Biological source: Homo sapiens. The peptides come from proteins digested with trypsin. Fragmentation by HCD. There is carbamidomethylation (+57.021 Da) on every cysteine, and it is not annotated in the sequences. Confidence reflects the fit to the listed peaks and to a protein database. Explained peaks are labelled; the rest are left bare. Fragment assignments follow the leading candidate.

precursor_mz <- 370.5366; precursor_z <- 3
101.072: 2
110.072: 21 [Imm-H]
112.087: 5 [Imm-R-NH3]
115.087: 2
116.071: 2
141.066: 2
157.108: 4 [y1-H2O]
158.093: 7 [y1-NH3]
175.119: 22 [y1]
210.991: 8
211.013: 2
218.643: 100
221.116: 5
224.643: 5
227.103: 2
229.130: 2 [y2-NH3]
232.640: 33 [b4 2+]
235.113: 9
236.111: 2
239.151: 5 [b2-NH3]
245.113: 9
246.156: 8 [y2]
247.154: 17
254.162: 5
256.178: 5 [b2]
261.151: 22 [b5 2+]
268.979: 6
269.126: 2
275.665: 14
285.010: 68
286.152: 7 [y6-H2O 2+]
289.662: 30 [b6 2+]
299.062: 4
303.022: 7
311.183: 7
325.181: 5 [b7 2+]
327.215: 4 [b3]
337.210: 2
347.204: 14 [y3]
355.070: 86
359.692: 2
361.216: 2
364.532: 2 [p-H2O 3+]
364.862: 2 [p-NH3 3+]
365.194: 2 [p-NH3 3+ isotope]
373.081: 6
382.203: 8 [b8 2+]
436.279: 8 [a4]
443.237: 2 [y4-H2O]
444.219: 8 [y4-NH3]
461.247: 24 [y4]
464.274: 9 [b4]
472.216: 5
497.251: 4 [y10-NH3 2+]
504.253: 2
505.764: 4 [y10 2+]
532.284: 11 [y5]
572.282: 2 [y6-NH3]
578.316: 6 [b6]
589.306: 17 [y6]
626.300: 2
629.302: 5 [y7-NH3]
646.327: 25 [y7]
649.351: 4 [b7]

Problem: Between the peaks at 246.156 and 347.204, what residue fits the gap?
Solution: Delta = 101.048; match: threonine (T) (residue mass 101.048).

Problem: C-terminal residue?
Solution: Residue: arginine (R).

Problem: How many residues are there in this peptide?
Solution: The peptide has 11 residues.

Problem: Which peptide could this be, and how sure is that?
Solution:
1. VRAHGGANTAR - near certain

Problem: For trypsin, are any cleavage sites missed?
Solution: Yes; the enzyme missed 1, after R2.

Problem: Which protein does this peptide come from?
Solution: Calcium-activated chloride channel regulator 4 (CLCA4, Q14CN2), residues 678 to 688.